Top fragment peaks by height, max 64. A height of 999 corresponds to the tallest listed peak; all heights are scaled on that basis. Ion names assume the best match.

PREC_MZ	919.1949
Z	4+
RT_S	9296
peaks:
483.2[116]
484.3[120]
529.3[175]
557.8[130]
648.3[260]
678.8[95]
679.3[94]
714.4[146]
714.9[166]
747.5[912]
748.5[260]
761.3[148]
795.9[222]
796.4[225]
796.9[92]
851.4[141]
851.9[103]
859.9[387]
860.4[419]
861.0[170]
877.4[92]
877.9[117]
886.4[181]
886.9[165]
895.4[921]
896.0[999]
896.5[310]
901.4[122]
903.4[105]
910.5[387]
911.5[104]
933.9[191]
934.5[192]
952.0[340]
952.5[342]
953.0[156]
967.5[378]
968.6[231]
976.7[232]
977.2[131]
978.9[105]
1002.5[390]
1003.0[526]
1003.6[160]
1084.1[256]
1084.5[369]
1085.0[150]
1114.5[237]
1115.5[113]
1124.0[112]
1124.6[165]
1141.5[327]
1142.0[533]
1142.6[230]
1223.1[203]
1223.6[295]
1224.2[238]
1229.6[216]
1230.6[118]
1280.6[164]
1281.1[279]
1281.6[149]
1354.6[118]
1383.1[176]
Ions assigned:
- y9^2, 529.3
- y12^2 +DAL, 678.8
- y13^2 +A, 714.4
- y14^2 +Y, 796.4
- y15^2 +Q, 859.9
- y16^2 +A, 895.4
- y17^2 +L, 952.5
- y18^2 +T, 1003.0
- y19^2 +Y, 1084.5
- y20^2 +D, 1142.0
- y21^2 +Y, 1223.1
- y22^2 +D, 1281.1
- b3 +(+304.21)-DVE, 648.3
- b4 +V, 747.5
- b5 +Y, 910.5
- b6 +G, 967.5
- b7 +F, 1114.5
- b8 +D, 1229.6
- b16^2, 1124.0
- y16-18^2 or b12^2, 886.4
- b4 M+1, 748.5
- b5 M+1, 911.5
- b6 M+1, 968.6
- b7 M+1, 1115.5
- b8 M+1, 1230.6
Likeliest peptide: (+304.21)-DVEVYGFDYDYTLAQYADALHPEIFSTAR 99%
Modifications: a TMTpro tag on the N-terminus
Chemical formula: C163[13C]7H242N36[15N]2O53
Monoisotopic mass: 3672.7585 Da
Mass error: -2.2 ppm
Intensity explained: 49%
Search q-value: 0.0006
Taxon: Homo sapiens
Residues the ladder does not order: D1-E3, D18-L20, H21-R29

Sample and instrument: Organism: Homo sapiens. Experimental condition: strain: Ramos; material: cells; extract: streptavidin enrichment of probe-labelled proteins (protein-directed ABPP); method: TMT multiplex, MS3, Orbitrap; multiplexed conditions: DMSO or competitors FWG-1A, FWG-1B, FWG-2A, FWG-2B (50 µM, 3 h) followed by alkyne probes FWG-3A, FWG-3B, FWG-4A, FWG-4B (10 µM, 1 h); fraction: 07. The digest was prepared with trypsin. Dissociation method: CID. Fragment m/z values are accurate only to about 0.5.